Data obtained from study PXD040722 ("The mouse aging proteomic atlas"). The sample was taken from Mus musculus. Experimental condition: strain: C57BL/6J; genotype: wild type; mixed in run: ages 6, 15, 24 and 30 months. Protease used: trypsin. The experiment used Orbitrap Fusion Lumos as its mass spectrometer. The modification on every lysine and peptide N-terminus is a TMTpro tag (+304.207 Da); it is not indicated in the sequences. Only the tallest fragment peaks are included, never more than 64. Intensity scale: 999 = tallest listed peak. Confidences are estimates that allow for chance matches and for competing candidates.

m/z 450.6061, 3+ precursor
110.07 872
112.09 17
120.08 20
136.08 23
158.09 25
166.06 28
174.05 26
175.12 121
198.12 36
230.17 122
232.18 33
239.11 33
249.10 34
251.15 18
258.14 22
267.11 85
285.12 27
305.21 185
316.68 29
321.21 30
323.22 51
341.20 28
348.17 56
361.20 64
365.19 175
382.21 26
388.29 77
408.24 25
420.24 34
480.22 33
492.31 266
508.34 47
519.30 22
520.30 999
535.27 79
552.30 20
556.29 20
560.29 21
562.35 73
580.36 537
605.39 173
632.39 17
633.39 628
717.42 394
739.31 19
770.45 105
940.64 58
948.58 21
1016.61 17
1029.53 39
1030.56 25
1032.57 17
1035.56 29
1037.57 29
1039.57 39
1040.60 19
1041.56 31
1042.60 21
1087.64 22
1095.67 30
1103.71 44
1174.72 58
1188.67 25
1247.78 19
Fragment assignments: y_2 (580.36) | y_3 (717.42) | b_3 (520.30) | b_4 (633.39) | b_5 (770.45) | y_2-H2O (562.35) | a_3 (492.31) | a_4 (605.39) | internal HE-CO (239.11) | internal HE-H2O (249.10) | internal IH (251.15) | internal HE (267.11) | H immonium (110.07) | tag ion (305.21)
Candidate: SGAIHEK, favoured
Precursor neutral mass: 1348.796 Da